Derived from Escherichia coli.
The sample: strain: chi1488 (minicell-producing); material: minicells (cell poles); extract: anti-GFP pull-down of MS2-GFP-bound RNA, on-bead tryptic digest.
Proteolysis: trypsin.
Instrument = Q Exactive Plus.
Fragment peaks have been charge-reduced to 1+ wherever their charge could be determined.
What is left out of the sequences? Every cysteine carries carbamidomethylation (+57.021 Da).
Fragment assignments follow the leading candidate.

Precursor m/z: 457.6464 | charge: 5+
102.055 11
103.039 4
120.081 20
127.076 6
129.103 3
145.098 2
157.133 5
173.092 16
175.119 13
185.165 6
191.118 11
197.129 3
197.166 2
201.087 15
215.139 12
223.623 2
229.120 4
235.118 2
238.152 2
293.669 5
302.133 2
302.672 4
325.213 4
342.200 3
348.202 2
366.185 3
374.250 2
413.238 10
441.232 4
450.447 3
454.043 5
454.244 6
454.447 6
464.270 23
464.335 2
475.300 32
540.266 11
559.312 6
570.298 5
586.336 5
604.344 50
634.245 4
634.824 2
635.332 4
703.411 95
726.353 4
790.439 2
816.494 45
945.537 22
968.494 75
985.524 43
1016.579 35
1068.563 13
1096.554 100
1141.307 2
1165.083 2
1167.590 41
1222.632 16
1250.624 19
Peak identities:
  175.119 y1 +R
  374.250 y3 +AK
  475.300 y4 +T
  238.152 y4^2+
  604.344 y5 +E
  302.672 y5^2+
  703.411 y6 +V
  816.494 y7 +I
  945.537 y8 +E
  1016.579 y9 +A
  559.312 y10^2+ +T
  968.494 b8
  1096.554 b9 +Q
  366.185 b9^3+
  1167.590 b10 +A
  634.824 b11^2+ +T
  586.336 y5-H2O
  293.669 y5-H2O^2+
  464.270 y8-H2O^2+
  540.266 b9-NH3^2+
  1250.624 b11-H2O
  726.353 b13-NH3^2+
  191.118 a2
  1068.563 a9
  454.043 parent-H2O^5+
  454.244 parent-NH3^5+
  145.098 internal AT-CO
  173.092 internal AT
  201.087 internal AE
  229.120 internal ID
  302.133 internal TAE
  342.200 internal LID
  413.238 internal AEIV
  102.055 imm. E
  120.081 imm. F
  454.447 parent-NH3^5+ iso1
  635.332 b11^2+ iso1
Best hit: AFDHRLIDQATAEIVETAKR
Assignment confidence: confident
Modifications: none; Elemental formula: C99H162N30O32; Theoretical neutral mass: 2283.1971 Da; Share of listed intensity explained: 84%; Bonds covered: 11 of 19; From protein: Small ribosomal subunit protein uS10 (rpsJ, P0A7R7); Stretches of unproven order: A1-D8, A18-K19